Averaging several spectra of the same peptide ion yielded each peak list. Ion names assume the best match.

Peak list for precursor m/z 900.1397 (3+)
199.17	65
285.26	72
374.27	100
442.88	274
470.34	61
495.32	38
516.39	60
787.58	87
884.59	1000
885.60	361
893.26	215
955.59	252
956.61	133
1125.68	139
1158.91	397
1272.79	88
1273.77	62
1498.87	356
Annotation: 374.27 [y3+] | 884.59 [y8+] | 442.88 [y8++] | 955.59 [y9+] | 1125.68 [y11+] | 1272.79 [y12+] | 1498.87 [y14+] | 893.26 [y17++] | 1158.91 [y22++] | 470.34 [b5+] | 787.58 [y7+ or b15++] | 885.60 [y8+ 13C] | 1273.77 [y12+ 13C]
Suggested sequence: GLIVSSLEN[Deamidated]GTKPEFGLAPQGVEQAR (90%)
Theoretical neutral mass: 2697.3974 Da; Explained intensity: 90%; Bonds covered: 9 of 25

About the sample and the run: Taxonomy: Zea mays. The peptide ions were fragmented by HCD. MS2 resolution: low (0.5 m/z tolerance).